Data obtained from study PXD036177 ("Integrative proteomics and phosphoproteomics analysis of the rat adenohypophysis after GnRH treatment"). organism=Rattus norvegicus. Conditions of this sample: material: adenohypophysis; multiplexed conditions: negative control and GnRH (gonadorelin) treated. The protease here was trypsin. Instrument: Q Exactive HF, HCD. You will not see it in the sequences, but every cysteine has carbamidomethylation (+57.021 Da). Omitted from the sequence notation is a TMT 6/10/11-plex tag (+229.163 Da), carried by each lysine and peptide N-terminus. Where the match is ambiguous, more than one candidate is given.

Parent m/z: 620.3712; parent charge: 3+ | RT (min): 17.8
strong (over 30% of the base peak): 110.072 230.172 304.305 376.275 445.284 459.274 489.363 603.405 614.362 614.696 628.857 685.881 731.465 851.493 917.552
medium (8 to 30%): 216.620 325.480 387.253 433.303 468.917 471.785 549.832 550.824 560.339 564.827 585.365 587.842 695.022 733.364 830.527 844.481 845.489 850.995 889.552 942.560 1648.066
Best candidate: GDKTGPGGGANLK
ID confidence: 65%
Runners-up: GDKTPGGGGANLK, probability 10%
Peak annotations (best match): 230.172 -> cleaved tag, 376.275 -> y1, 459.274 -> b5++, 471.785 -> y8++, 489.363 -> y2, 550.824 -> y10++, 564.827 -> b8++, 603.405 -> y3, 614.362 -> precursor-H2O+++, 614.696 -> precursor-NH3+++, 628.857 -> b10++, 685.881 -> b11++, 731.465 -> y5, 889.552 -> a5, 917.552 -> b5, 942.560 -> y8